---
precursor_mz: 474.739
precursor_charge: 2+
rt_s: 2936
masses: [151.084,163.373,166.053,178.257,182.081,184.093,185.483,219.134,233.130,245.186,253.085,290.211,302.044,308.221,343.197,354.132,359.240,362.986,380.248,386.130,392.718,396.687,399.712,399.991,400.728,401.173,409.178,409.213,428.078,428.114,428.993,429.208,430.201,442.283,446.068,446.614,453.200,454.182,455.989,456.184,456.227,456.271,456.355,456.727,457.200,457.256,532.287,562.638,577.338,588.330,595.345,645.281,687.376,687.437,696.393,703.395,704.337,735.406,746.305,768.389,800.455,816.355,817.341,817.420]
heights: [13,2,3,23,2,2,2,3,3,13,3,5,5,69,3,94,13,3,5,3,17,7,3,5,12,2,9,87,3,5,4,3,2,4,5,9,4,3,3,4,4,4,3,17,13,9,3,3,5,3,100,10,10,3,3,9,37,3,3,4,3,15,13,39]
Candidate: EVGPLVTSM[Oxidation]
ID confidence: probable
Modifications: oxidation on M9
Calculated monoisotopic mass: 947.4634 Da
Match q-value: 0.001
Protein match: Versican core protein (VCAN, P13611)
Protein positions: 494-502
Observed mass: 947.463 Da
Order not shown by the fragments: E1-L5
Matched peaks: y1 (166.053), y2 (253.085), y3 (354.132), y4 (453.200), b6-H2O (577.338), b6 (595.345), b7 (696.393)

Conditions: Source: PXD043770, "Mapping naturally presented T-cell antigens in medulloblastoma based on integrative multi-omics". Derived from Homo sapiens. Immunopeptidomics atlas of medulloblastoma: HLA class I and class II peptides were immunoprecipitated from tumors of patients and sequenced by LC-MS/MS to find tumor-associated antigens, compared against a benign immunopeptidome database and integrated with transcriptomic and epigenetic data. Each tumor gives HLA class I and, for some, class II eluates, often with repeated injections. The sample: material: brain tumor tissue; clinical group: medulloblastoma; extract: HLA class I immunoprecipitation (W6/32). Enzyme: none (no digestion step). How were the spectra acquired? On Orbitrap Fusion Lumos, using CID.